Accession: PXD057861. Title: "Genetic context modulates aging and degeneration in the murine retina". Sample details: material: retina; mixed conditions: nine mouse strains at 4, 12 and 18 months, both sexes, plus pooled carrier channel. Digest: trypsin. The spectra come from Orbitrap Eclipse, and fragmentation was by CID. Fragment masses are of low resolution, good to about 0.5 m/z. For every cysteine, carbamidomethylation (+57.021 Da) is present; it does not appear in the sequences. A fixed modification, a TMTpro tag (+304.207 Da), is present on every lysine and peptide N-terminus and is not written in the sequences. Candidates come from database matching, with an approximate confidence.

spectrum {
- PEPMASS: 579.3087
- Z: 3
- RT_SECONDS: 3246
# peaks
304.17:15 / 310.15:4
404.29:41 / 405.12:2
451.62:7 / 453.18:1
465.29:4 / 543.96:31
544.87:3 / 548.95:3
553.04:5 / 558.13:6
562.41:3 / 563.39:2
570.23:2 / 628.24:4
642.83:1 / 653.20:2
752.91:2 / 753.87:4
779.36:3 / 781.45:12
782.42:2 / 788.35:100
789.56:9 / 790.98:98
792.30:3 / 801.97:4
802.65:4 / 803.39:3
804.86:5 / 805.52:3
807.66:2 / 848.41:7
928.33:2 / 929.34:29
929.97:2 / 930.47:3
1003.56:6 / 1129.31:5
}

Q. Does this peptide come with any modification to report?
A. Nope.

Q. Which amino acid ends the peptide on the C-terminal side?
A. Arginine, symbol R.

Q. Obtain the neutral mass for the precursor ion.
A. 1734.904 Da, calculated as (m/z − 1.00728) × 3.

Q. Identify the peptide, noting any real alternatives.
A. CYWDAEKR
Conf.: fairly high

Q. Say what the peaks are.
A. y2++ at 304.17 | y4++ at 404.29 | b2+ at 628.24 | b7++ at 781.45 | b4+ at 929.34 | b6+ at 1129.31

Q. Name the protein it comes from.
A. Aspartate aminotransferase, cytoplasmic (Got1, P05201), residues 160 to 167.

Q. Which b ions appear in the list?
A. b2, b4, b6 and b7.